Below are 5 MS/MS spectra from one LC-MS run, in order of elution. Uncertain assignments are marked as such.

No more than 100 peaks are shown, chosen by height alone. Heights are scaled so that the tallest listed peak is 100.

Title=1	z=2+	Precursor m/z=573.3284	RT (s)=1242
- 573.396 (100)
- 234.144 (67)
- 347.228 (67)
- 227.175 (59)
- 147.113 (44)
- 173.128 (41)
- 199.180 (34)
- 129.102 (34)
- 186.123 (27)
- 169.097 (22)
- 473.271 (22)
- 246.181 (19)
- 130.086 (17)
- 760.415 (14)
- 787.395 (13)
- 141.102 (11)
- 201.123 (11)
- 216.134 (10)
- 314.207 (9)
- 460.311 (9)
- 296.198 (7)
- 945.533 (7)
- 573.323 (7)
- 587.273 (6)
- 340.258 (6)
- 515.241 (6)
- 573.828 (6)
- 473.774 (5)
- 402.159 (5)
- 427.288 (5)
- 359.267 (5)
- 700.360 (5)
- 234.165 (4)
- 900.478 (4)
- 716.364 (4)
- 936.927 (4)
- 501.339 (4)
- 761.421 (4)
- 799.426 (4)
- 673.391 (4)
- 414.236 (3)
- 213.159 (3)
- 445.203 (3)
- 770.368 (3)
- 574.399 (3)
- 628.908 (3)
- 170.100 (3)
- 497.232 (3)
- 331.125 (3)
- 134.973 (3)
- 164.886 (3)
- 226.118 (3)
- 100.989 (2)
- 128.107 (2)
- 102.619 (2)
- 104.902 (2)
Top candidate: SIK(+57.02)SGDAAIVK
Confidence: 0.75
Lower-ranked matches: another sequence or form (0.25)
Marked peaks:
* 147.113 = y1
* 246.181 = y2
* 359.267 = y3
* 501.339 = y5
* 673.391 = y7
* 760.415 = y8
* 945.533 = y9
* 201.123 = b2
* 473.271 = b4
* 716.364 = b7
* 787.395 = b8
* 900.478 = b9
* 129.102 = y1-H2O
* 130.086 = y1-NH3
* 770.368 = b8-NH3
* 173.128 = a2
* 331.125 = int. SGDA
* 445.203 = int. K(+57.02)SGD
* 761.421 = y8 isotope

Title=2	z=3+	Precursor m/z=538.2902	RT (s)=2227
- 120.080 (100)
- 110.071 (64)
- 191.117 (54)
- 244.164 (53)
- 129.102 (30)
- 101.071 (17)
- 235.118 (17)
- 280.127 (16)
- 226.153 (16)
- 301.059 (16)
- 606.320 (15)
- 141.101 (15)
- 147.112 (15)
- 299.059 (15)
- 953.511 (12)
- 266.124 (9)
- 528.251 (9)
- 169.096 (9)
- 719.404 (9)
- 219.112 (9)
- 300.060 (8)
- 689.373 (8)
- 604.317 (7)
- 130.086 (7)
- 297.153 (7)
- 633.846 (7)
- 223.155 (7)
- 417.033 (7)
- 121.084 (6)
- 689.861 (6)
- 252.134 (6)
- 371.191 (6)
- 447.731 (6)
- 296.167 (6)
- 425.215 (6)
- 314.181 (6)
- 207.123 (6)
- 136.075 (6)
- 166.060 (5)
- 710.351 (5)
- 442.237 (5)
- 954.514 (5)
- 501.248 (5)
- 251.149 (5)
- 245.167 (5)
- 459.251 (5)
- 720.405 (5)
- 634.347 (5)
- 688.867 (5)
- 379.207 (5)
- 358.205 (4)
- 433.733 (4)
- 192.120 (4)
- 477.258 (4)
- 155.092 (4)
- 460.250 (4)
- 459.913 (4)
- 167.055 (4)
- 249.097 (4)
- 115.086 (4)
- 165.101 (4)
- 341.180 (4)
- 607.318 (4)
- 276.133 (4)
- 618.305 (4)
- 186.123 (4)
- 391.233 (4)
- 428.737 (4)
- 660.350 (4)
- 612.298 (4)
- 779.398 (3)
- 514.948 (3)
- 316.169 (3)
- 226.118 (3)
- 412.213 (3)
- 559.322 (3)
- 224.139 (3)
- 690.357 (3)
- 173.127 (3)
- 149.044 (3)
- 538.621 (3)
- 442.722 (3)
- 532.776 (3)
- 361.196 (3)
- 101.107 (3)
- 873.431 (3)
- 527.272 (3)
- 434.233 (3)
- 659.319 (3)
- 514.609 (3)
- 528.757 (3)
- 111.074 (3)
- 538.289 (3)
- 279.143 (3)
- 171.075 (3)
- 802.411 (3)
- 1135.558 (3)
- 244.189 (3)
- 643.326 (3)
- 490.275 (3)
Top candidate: AFQK(+57.02)QPHIFTNPK
Confidence: 0.75
Lower-ranked matches: another sequence or form (0.25)
Marked peaks:
* 147.112 = y1
* 244.164 = y2
* 358.205 = y3
* 459.251 = y4
* 606.320 = y5
* 719.404 = y6
* 428.737 = y7^2+
* 953.511 = y8
* 477.258 = y8^2+
* 633.846 = y10^2+
* 514.609 = y12^3+
* 219.112 = b2
* 660.350 = b5
* 379.207 = b6^2+
* 447.731 = b7^2+
* 129.102 = y1-H2O
* 130.086 = y1-NH3
* 226.153 = y2-H2O
* 341.180 = y3-NH3
* 442.237 = y4-NH3
* 532.776 = y9-NH3^2+
* 688.867 = y11-H2O^2+
* 689.373 = y11-NH3^2+
* 643.326 = b5-NH3
* 191.117 = a2
* 538.289 = parent^3+
* 207.123 = int. PH-CO
* 223.155 = int. HI-CO
* 226.118 = int. QP
* 235.118 = int. PH
* 251.149 = int. HI
* 276.133 = int. FQ
* 314.181 = int. QK(+57.02)
* 101.071 = immonium Q
* 101.107 = immonium K
* 110.071 = immonium H
* 120.080 = immonium F
* 111.074 = immonium H isotope
* 121.084 = immonium F isotope
* 192.120 = a2 isotope
* 245.167 = y2 isotope
* 514.948 = y12^3+ isotope
* 538.621 = parent^3+ isotope
* 607.318 = y5 isotope
* 634.347 = y10^2+ isotope
* 720.405 = y6 isotope
* 954.514 = y8 isotope

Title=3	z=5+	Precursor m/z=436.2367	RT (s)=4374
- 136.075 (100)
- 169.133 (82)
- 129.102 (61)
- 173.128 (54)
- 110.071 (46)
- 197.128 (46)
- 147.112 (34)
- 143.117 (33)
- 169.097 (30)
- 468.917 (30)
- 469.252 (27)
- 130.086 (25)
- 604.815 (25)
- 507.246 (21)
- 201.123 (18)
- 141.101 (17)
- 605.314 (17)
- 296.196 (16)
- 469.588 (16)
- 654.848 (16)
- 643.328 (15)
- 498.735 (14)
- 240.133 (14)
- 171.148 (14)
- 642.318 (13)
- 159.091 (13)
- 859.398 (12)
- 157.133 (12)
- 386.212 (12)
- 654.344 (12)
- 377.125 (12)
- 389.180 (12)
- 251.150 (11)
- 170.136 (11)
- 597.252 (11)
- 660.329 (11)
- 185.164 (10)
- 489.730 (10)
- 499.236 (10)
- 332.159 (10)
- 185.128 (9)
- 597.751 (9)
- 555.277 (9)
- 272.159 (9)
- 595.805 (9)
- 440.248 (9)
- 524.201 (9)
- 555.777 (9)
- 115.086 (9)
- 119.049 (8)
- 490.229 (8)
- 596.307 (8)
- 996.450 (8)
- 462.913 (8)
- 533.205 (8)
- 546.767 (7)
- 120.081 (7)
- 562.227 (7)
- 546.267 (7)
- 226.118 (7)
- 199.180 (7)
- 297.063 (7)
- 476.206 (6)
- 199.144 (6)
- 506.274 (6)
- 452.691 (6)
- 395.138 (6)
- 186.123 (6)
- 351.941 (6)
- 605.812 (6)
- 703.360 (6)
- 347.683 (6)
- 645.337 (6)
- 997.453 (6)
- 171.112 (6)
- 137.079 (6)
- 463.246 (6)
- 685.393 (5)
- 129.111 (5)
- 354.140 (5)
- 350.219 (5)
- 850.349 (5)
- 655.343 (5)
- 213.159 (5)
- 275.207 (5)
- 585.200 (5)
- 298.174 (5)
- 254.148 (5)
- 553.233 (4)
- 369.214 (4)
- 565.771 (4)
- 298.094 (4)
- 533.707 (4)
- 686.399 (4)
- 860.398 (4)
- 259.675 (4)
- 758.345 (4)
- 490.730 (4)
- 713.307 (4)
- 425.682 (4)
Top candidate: no reliable match

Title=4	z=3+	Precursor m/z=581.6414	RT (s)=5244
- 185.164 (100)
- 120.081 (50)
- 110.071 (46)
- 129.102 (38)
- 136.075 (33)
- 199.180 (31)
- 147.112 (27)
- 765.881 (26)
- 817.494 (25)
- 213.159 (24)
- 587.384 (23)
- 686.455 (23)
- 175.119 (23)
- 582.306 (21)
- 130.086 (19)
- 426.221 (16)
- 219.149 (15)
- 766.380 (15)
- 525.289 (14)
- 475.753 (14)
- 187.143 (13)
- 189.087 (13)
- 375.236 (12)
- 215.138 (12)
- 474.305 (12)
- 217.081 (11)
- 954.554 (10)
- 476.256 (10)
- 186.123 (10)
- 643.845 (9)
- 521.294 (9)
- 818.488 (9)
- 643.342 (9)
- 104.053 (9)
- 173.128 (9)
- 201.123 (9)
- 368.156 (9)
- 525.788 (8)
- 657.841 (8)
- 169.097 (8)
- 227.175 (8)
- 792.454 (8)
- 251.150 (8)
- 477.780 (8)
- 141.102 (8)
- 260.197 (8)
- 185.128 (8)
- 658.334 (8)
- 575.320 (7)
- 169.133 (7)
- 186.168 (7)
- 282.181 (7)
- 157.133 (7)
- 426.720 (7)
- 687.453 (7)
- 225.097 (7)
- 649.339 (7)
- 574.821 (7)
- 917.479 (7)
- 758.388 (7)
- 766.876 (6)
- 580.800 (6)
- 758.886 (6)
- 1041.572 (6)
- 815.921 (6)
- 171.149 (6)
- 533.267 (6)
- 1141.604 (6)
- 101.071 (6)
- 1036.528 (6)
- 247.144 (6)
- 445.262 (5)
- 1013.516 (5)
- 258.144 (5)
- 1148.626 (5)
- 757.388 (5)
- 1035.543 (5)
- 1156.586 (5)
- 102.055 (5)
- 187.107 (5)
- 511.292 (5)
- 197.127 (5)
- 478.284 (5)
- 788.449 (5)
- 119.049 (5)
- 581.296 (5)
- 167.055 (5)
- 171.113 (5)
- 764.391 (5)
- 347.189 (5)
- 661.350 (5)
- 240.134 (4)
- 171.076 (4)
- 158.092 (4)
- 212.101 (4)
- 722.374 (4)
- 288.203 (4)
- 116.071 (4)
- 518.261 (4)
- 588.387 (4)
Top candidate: none found

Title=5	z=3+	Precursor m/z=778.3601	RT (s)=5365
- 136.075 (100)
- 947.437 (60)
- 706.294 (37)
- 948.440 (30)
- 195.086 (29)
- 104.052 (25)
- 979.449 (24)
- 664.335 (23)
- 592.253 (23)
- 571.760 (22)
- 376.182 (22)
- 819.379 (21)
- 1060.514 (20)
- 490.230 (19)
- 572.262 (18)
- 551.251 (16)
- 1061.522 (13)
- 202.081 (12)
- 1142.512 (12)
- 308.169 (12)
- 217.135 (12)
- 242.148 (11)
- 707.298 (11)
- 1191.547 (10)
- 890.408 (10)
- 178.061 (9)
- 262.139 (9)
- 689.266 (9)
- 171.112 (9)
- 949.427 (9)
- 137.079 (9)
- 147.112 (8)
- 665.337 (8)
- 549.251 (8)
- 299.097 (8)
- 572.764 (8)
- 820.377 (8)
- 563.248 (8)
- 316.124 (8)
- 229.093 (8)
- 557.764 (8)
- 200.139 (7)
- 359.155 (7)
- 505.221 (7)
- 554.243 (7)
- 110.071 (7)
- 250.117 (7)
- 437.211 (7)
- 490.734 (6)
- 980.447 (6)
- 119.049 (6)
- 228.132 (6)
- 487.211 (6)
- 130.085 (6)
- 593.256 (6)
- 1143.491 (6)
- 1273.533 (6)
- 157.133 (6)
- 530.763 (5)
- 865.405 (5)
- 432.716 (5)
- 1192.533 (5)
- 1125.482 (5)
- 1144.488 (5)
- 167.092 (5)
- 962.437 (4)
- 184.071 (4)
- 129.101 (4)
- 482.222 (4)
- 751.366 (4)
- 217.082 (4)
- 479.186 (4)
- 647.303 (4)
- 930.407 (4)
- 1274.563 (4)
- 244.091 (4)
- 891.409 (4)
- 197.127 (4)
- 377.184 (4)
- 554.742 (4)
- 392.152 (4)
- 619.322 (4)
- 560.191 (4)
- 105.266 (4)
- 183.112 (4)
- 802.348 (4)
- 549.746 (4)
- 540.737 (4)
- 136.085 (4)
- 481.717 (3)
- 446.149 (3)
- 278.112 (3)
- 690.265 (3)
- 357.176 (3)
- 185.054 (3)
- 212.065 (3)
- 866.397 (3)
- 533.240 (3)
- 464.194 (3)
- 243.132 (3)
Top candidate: GHLQ(+0.98)NISNNYMIGAINSENDK
Confidence: 0.85
Lower-ranked matches: GHLQN(+0.98)ISNNYMIGAINSENDK (0.10)
Protein match: Aconitate hydratase, mitochondrial (DASC09_030410, A0AAV5QMB7)
Residues: 610-630
Order not fixed by the main ion series: G1-H2
Marked peaks (first sequence):
* 147.112 = y1
* 262.139 = y2
* 376.182 = y3
* 505.221 = y4
* 592.253 = y5
* 706.294 = y6
* 819.379 = y7
* 890.408 = y8
* 947.437 = y9
* 1060.514 = y10
* 530.763 = y10^2+
* 1191.547 = y11
* 195.086 = b2
* 308.169 = b3
* 437.211 = b4
* 551.251 = b5
* 664.335 = b6
* 751.366 = b7
* 865.405 = b8
* 979.449 = b9
* 490.230 = b9^2+
* 1142.512 = b10
* 571.760 = b10^2+
* 129.101 = y1-H2O
* 130.085 = y1-NH3
* 359.155 = y3-NH3
* 487.211 = y4-H2O
* 689.266 = y6-NH3
* 802.348 = y7-NH3
* 930.407 = y9-NH3
* 533.240 = b5-H2O
* 647.303 = b6-NH3
* 481.717 = b9-NH3^2+
* 1125.482 = b10-NH3
* 563.248 = b10-NH3^2+
* 167.092 = a2
* 171.112 = int. IG
* 184.071 = int. SN-H2O
* 200.139 = int. NI-CO
* 202.081 = int. SN
* 217.082 = int. SE
* 228.132 = int. NI
* 229.093 = int. NN
* 242.148 = int. IGA
* 243.132 = int. LQ(+0.98)
* 244.091 = int. Q(+0.98)N
* 250.117 = int. NY-CO
* 278.112 = int. NY
* 316.124 = int. SNN
* 357.176 = int. LQ(+0.98)N
* 392.152 = int. NNY
* 446.149 = int. SEND
* 479.186 = int. SNNY
* 104.052 = immonium M
* 110.071 = immonium H
* 136.075 = immonium Y
* 137.079 = immonium Y isotope
* 377.184 = y3 isotope
* 490.734 = b9^2+ isotope
* 572.262 = b10^2+ isotope
* 572.764 = b10^2+ 2nd isotope
* 593.256 = y5 isotope
* 665.337 = b6 isotope
* 690.265 = y6-NH3 isotope
* 707.298 = y6 isotope
* 820.377 = y7 isotope
* 891.409 = y8 isotope
* 948.440 = y9 isotope
* 980.447 = b9 isotope
* 1061.522 = y10 isotope

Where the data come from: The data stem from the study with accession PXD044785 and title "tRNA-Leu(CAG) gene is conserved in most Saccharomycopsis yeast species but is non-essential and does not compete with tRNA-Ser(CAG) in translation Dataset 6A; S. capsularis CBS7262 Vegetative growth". Sample: Saccharomycopsis capsularis. Conditions of this sample: strain: CBS7262; material: cells; time: vegetative growth, 3 days; medium: YPD agar. The enzyme used for digestion was trypsin. Note that the data were acquired on Q Exactive with HCD fragmentation.